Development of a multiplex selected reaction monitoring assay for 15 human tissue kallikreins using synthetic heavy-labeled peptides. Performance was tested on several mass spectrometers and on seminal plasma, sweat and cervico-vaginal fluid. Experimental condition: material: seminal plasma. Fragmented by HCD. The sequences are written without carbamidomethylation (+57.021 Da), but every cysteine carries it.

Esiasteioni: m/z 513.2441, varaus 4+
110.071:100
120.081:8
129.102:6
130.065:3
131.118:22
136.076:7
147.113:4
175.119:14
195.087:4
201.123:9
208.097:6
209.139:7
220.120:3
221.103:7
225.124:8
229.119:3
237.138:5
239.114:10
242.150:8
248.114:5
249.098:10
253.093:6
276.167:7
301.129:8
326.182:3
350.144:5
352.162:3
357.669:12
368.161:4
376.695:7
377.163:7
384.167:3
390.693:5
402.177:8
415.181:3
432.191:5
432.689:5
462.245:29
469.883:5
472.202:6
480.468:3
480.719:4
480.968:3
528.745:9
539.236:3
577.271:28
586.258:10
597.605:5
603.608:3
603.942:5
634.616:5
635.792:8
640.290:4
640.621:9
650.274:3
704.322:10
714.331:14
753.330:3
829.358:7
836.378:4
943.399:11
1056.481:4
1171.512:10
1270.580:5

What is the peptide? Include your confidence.
IQHTYHVDINDHDWTR
Confidence: 0.99

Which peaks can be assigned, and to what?
110.071 [immonium H], 136.076 [immonium Y], 175.119 [y1], 201.123 [internal-DI-28], 221.103 [internal-HT-18], 225.124 [b2-17], 229.119 [internal-DI], 239.114 [internal-HT], 242.150 [b2], 253.093 [internal-DH], 276.167 [y2], 301.129 [internal-YH], 352.162 [internal-HVD], 357.669 [y5^2+], 384.167 [internal-HTY-18], 390.693 [b6^2+], 402.177 [internal-HTY], 415.181 [y6^2+], 462.245 [y3], 469.883 [y11^3+], 472.202 [y7^2+], 528.745 [y8^2+], 539.236 [internal-HTYH], 577.271 [y4], 586.258 [y9^2+], 603.608 [y14^3+], 603.942 [y14^3+ isotope], 635.792 [y10^2+], 704.322 [y11^2+], 714.331 [y5], 829.358 [y6], 836.378 [y13^2+], 943.399 [y7], 1056.481 [y8], 1171.512 [y9], 1270.580 [y10]

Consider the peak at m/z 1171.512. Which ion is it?
The ion y9 gives the peak at m/z 1171.512; it corresponds to the last 9 residues (DINDHDWTR), charge 1+.

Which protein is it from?
Semenogelin-2 (SEMG2, Q02383), residues 65 to 80.

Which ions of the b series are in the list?
b2 and b6.

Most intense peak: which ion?
That's immonium H at m/z 110.071, in other words the immonium ion of histidine.